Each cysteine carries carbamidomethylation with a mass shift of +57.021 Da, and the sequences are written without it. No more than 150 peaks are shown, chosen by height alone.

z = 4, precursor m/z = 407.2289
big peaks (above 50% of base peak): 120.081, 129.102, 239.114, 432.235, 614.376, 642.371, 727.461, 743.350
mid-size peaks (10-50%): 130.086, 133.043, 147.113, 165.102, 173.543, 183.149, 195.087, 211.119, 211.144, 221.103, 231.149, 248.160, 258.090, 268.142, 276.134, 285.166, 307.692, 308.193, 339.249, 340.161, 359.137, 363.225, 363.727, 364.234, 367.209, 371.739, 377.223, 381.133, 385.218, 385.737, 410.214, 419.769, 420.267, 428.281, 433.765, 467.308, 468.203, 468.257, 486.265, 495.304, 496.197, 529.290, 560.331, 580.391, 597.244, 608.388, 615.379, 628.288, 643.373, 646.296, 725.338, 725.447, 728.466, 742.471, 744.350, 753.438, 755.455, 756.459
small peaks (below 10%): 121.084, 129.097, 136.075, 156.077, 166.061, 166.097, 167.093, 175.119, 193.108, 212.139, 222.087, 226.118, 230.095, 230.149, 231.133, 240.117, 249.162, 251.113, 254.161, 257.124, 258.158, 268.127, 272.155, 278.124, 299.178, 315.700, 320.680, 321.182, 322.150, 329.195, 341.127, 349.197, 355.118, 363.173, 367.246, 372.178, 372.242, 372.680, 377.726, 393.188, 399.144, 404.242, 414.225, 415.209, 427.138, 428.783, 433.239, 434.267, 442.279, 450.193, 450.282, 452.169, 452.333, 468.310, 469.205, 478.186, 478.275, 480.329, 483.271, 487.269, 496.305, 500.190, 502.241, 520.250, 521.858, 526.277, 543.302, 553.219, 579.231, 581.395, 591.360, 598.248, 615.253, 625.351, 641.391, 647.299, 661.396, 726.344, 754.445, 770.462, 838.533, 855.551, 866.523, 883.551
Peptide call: KFQRPLLPCTHTK (firm)
Mods: only the fixed ones
Molecular formula: C73H120N22O18S
Precursor mass error: -0.4 ppm
Explained intensity: 43%
Observed mass: 1624.886 Da
Labelled peaks:
imm. F: 120.081
imm. F iso1: 121.084
y1-H2O: 129.102
y1-NH3: 130.086
imm. C(cam): 133.043
y1: 147.113
y2-H2O: 230.149
y2-NH3: 231.133
y2: 248.160
y2 iso1: 249.162
b2-H2O: 258.158
b4-NH3²⁺: 272.155
b5-NH3²⁺: 320.680
b5-NH3²⁺ iso1: 321.182
internal THT-H2O: 322.150
b5²⁺: 329.195
internal THT: 340.161
internal PCT-H2O: 341.127
internal PCT: 359.137
y6-H2O²⁺: 363.173
y3-H2O: 367.209
internal RPL: 367.246
y6²⁺: 372.178
y6²⁺ iso1: 372.680
b6-NH3²⁺: 377.223
b6-NH3²⁺ iso1: 377.726
internal CTH-H2O: 381.133
y3: 385.218
b6²⁺: 385.737
internal CTH: 399.144
internal FQR: 432.235
internal FQR iso1: 433.239
b7-NH3²⁺: 433.765
b7-NH3²⁺ iso1: 434.267
b7²⁺: 442.279
y4-H2O: 468.257
internal RPLL: 480.329
y4: 486.265
y4 iso1: 487.269
internal QRPL: 495.304
internal PCTH: 496.197
internal QRPL iso1: 496.305
internal CTHT: 500.190
internal FQRP: 529.290
b4-NH3: 543.302
b4: 560.331
internal PCTHT: 597.244
internal PCTHT iso1: 598.248
y5-H2O: 628.288
y5: 646.296
y5 iso1: 647.299
y6-H2O: 725.338
y6-H2O iso1: 726.344
a6: 742.471
y6: 743.350
y6 iso1: 744.350
b6-NH3: 753.438
b6-NH3 iso1: 754.445
b6: 770.462
a7: 855.551
b7-NH3: 866.523
b7: 883.551

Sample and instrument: The proteins had been digested by trypsin. MS used: Orbitrap Fusion.